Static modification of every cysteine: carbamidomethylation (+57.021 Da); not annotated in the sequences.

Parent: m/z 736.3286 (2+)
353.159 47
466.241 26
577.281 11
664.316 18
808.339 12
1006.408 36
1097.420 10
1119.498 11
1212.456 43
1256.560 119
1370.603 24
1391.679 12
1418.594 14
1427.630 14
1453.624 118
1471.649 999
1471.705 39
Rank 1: TNHIY[Phospho]VSSDDIK
Probability correct: 99%
Other candidates: none
Modifications: phosphorylation on Y5
Chemical formula: C60H95N16O25P
Explained intensity: 87%
Bond coverage: 8 of 11
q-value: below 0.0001
Protein: Pre-mRNA-processing-splicing factor 8 (PRPF8, Q6P2Q9)
Taxon: Homo sapiens
Residues whose order the peaks leave open: Y5-V6, S8-D9, I11-K12
Matched peaks:
ion	m/z
precursor	1471.649
y10	1256.560
b3	353.159
b10	1212.456
y8	1006.408
b4	466.241
y11	1370.603
y6	664.316
b6	808.339
y9	1119.498
y5	577.281
b9	1097.420

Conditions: Material from Homo sapiens was analysed. Sample details: strain: HEK293T; material: cell lysate; extract: TiO2 phosphopeptide enrichment. Digestion was done with trypsin.